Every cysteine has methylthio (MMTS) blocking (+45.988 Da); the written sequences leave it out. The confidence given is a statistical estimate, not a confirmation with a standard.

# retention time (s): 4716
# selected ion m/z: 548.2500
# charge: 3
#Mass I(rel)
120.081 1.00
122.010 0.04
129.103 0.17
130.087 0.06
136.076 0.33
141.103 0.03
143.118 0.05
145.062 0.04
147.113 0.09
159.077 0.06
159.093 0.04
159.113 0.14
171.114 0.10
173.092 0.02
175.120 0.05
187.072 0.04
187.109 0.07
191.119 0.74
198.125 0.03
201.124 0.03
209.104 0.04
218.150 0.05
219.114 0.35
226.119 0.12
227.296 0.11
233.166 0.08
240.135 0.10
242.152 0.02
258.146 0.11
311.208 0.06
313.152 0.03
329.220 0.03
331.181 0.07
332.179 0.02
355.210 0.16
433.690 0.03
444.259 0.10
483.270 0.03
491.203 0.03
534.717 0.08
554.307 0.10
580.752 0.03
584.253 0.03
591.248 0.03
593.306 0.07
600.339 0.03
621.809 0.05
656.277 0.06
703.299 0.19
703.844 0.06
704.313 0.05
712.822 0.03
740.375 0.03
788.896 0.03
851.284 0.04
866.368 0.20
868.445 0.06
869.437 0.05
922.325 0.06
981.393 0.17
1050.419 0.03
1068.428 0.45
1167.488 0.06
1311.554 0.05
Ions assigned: 147.113 is y1+, 218.150 is y2+, 355.210 is y3+, 483.270 is y4+, 554.307 is y5+, 703.299 is y6+, 866.368 is y7+, 433.690 is y7++, 981.393 is y8+, 491.203 is y8++, 1068.428 is y9+, 534.717 is y9++, 1167.488 is y10+, 584.253 is y10++, 1311.554 is y12+, 656.277 is y12++, 712.822 is y13++, 219.114 is b2+, 129.103 is y1-H2O+, 130.087 is y1-NH3+, 201.124 is y2-NH3+, 1050.419 is y9-H2O+, 704.313 is y13-NH3++, 191.119 is a2+, 143.118 is internal LG-CO, 145.062 is internal GS, 159.113 is internal SV-CO, 171.114 is internal LG, 187.109 is internal SV, 209.104 is internal HA, 240.135 is internal LGS-H2O, 258.146 is internal LGS, 120.081 is immonium F, 136.076 is immonium Y
Best hit: AFLGSVSDYCAQHAK, near certain
Modifications: only the fixed ones
Elemental formula: C71H107N19O22S2
Precursor mass error: +0.1 ppm
Matched intensity: 78%
Cleavages seen: 12 of 14
Order not shown by the fragments: A1-F2, G4-S5

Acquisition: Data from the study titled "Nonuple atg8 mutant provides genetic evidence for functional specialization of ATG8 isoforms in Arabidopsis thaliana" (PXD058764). This sample is of Arabidopsis thaliana origin. The sample: strain: Col-0; material: seedlings, 7-day-old; extract: streptavidin pull-down of biotinylated proteins, on-bead trypsin digest. The peptides come from proteins digested with trypsin. Instrument used: Orbitrap Exploris 480. Fragmentation used: HCD.